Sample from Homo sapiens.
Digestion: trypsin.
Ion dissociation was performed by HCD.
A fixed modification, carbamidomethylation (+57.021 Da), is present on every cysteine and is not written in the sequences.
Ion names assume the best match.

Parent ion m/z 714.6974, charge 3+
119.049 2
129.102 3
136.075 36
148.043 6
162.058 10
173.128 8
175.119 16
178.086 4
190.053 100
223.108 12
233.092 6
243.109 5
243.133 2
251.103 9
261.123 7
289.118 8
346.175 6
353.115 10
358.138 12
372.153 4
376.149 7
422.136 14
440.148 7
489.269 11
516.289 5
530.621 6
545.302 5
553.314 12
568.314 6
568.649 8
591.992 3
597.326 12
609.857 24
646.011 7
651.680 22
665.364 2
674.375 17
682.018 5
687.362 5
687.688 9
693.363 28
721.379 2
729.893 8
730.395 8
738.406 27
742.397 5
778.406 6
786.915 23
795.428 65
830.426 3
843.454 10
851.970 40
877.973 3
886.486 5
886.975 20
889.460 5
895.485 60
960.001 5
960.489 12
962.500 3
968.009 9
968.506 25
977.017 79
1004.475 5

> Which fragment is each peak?
y1 175.119
y4 516.289
y8^2 489.269
y9^2 553.314
y10^2 609.857
y11^2 674.375
y12^2 738.406
y13^2 795.428
y14^2 851.970
y14^3 568.314
y15^2 895.485
y15^3 597.326
y16^2 977.017
y16^3 651.680
b1 190.053
b2 353.115
b3 440.148
y6-NH3 742.397
y7-NH3 889.460
y12-NH3^2 729.893
y13-NH3^2 786.915
y14-NH3^2 843.454
y15-H2O^2 886.486
y15-NH3^2 886.975
y16-H2O^2 968.009
y16-NH3^2 968.506
b2-CH4SO 289.118
b3-CH4SO 376.149
b3-H2O 422.136
a1 162.058
precursor-CH4SO^3 693.363
internal YS-CO 223.108
internal YS-H2O 233.092
internal NQ 243.109
internal EI 243.133
internal YS 251.103
internal NQE 372.153
Y immonium 136.075
y14^3+i 568.649
y12-NH3^2+i 730.395

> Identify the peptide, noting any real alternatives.
#1 [+42.0106]-M[+15.9949]YSLNQEIKAFSRNNLR (near certain)